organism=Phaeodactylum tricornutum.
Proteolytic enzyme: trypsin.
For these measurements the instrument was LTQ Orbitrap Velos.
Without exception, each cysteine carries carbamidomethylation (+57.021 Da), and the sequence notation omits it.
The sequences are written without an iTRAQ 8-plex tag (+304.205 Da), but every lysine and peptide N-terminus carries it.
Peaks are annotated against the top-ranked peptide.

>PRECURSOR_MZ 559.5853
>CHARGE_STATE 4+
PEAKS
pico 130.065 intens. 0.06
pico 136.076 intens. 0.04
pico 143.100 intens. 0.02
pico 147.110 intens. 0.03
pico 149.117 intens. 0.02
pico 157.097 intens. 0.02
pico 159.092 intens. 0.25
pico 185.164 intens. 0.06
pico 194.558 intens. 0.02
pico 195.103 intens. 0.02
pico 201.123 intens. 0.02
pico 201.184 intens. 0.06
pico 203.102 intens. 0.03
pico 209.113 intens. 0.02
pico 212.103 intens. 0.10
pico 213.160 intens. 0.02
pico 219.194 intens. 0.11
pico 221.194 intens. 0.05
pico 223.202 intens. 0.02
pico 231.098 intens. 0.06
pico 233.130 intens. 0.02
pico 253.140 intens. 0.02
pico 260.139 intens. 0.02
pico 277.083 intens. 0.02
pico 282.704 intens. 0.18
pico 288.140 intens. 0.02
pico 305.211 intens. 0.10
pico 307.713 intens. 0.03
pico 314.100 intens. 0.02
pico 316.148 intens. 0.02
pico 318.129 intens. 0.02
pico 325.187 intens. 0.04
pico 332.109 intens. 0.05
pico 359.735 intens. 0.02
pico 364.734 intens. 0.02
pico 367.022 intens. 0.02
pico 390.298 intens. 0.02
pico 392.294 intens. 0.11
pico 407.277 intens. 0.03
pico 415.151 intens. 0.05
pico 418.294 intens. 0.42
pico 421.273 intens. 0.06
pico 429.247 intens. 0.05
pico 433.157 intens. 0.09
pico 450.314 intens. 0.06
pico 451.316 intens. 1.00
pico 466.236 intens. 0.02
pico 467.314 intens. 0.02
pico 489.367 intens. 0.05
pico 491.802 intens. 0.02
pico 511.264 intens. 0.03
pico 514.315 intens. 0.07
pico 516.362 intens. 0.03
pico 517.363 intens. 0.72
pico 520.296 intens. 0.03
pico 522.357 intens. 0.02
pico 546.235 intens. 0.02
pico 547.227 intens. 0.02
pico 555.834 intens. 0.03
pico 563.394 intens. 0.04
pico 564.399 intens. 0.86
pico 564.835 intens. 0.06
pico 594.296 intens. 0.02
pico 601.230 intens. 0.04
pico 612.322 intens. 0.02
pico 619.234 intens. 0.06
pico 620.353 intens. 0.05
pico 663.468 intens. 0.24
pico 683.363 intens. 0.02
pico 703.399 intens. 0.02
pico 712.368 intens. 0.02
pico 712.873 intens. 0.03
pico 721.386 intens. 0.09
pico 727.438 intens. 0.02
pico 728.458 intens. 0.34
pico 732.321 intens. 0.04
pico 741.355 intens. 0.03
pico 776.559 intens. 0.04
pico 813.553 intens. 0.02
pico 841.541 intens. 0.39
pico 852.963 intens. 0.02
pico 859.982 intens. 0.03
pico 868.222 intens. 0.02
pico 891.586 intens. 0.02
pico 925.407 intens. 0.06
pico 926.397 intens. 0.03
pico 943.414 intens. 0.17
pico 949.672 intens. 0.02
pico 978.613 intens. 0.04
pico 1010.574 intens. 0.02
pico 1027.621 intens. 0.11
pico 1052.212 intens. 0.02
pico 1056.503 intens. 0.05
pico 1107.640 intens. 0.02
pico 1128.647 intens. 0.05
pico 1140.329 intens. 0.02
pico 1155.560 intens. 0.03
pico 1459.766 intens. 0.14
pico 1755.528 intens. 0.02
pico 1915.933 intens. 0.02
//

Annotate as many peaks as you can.
y_1+ = 451.316 | y_2+ = 564.399 | y_2++ = 282.704 | y_3+ = 663.468 | y_4+ = 776.559 | y_5+ = 891.586 | y_6+ = 978.613 | y_12++ = 859.982 | b_1+ = 418.294 | b_2+ = 517.363 | b_4+ = 728.458 | b_5+ = 841.541 | b_6+ = 1027.621 | b_10+ = 1459.766 | a_1+ = 390.298 | a_2+ = 489.367 | IV-CO internal = 185.164 | TE-CO internal = 203.102 | PN internal = 212.103 | IV internal = 213.160 | TE internal = 231.098 | SDI internal = 316.148 | TES internal = 318.129 | PNI internal = 325.187 | ESD internal = 332.109 | TESD internal = 433.157 | PNIW internal = 511.264 | PNIWTE internal = 741.355 | Imm-W = 159.092 | whole tag = 305.211

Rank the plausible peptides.
IVPNIWTESDIVLK (prob. 0.99)

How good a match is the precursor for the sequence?
Against the calculated m/z of 559.5857, the error is -0.7 ppm.